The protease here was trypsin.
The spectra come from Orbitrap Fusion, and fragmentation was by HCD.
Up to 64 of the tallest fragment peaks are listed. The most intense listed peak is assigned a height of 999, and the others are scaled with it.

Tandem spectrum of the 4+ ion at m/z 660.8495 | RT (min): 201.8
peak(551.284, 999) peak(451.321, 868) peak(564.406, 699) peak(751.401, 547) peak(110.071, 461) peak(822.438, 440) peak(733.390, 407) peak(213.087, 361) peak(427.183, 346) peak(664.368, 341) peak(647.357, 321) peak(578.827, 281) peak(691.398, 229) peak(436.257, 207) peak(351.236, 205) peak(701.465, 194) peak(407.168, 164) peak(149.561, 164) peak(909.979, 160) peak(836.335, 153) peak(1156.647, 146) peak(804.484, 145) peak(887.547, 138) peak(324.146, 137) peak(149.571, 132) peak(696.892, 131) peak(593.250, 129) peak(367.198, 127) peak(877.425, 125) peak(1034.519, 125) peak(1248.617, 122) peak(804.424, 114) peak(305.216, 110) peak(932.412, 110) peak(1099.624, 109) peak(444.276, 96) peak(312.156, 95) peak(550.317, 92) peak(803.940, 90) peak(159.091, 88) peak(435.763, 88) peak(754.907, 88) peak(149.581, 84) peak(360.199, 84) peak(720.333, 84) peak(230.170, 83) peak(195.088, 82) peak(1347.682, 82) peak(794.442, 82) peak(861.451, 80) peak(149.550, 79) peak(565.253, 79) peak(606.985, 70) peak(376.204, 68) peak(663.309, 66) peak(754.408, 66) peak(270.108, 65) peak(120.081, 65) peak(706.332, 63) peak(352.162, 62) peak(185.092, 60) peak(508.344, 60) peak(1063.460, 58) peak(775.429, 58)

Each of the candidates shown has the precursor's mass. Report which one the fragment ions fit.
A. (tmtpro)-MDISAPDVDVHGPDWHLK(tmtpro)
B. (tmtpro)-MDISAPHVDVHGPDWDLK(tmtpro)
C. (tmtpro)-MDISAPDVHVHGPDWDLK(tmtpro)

A, that is, (tmtpro)-MDISAPDVDVHGPDWHLK(tmtpro). Looking at matched b and y ions, we get 26 for A, 10 for B and 13 for C.

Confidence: 99%
Identified fragments: 110.071 H immonium | 159.091 W immonium | 185.092 PD-28 internal | 195.088 HG internal | 213.087 PD internal | 270.108 GPD internal | 305.216 intact tag | 312.156 PDV internal | 324.146 WH internal | 351.236 y3^2+ | 352.162 DVH internal | 407.168 HGPD internal | 427.183 PDVD internal | 435.763 y4-17^2+ | 436.257 b1 | 444.276 y4^2+ | 451.321 y1 | 550.317 y6^2+ | 551.284 b2 | 564.406 y2 | 578.827 y7^2+ | 606.985 y13^3+ | 647.357 y8^2+ | 663.309 PDVDVH internal | 664.368 b3 | 696.892 y9^2+ | 701.465 y3 | 733.390 b4-18 | 751.401 b4 | 754.408 y10^2+ | 754.907 y10^2+ isotope | 794.442 a5 | 803.940 y11^2+ | 804.424 b5-18 | 822.438 b5 | 861.451 y12^2+ | 877.425 b14^2+ | 887.547 y4 | 909.979 y13^2+ | 1034.519 b7 | 1099.624 y6 | 1156.647 y7 | 1248.617 b9 | 1347.682 b10